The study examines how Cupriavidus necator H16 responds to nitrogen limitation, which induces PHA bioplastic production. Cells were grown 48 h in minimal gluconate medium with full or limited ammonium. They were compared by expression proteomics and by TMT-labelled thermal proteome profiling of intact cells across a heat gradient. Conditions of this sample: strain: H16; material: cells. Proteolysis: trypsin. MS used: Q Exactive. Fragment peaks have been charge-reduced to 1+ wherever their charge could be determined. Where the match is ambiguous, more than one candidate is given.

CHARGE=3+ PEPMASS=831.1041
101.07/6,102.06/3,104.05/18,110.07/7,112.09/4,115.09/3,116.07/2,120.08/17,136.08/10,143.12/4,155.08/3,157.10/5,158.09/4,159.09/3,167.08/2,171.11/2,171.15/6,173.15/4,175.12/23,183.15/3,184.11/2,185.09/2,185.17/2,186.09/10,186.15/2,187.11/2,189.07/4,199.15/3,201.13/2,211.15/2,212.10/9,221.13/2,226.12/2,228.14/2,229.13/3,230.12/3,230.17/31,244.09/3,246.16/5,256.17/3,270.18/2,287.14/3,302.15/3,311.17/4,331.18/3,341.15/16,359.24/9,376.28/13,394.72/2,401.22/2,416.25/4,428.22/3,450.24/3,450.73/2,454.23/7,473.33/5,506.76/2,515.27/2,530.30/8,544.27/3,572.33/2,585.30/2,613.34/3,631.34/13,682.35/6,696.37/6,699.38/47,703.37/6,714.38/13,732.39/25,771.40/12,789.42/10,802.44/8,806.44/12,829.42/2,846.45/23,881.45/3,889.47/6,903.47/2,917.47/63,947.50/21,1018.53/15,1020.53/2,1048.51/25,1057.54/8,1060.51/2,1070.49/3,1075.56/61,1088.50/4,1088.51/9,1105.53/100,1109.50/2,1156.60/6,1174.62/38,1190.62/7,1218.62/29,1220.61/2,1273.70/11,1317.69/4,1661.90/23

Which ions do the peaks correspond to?
y1 at 175.12 | y2 at 246.16 | y3 at 359.24 | y6 at 699.38 | y7 at 846.45 | y8 at 947.50 | y9 at 1018.53 | y10 at 1075.56 | y11 at 1174.62 | y12 at 1273.70 | b1 at 416.25 | b2 at 530.30 | b3 at 631.34 | b4 at 732.39 | b5 at 789.42 | b6 at 917.47 | b7 at 1048.51 | b8 at 1105.53 | b9 at 1218.62 | b10 at 1317.69 | y1-NH3 at 158.09 | y2-NH3 at 229.13 | y5-NH3 at 585.30 | y6-NH3 at 682.35 | y7-NH3 at 829.42 | y10-H2O at 1057.54 | b3-H2O at 613.34 | b4-H2O at 714.38 | b5-H2O at 771.40 | b8-NH3 at 1088.50 | a6 at 889.47 | a9 at 1190.62 | int GL-CO at 143.12 | int VG at 157.10 | int GL at 171.11 | int VV-CO at 171.15 | int PN-CO at 184.11 | int GQ at 186.09 | int MG at 189.07 | int VV at 199.15 | int PN at 212.10 | int VGA at 228.14 | int GAT at 230.12 | int NE at 244.09 | int VVG at 256.17 | int GLV at 270.18 | int TGQ at 287.14 | int MGL at 302.15 | int PNE at 341.15 | int MGLV at 401.22 | int NEIA at 428.22 | int PNEI at 454.23 | immonium Q at 101.07 | immonium E at 102.06 | immonium M at 104.05 | immonium R-NH3 at 112.09 | immonium F at 120.08 | immonium W at 159.09 | whole tag at 230.17

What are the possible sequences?
[TMT6plex]-WNTTGQMGLVVGATFPNEIAR 0.99

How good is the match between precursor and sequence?
Taking 831.1037 as the calculated m/z, the error equals +0.5 ppm.

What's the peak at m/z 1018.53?
You are looking at y9 at m/z 1018.53, which corresponds to the last 9 residues (ATFPNEIAR), charge 1+.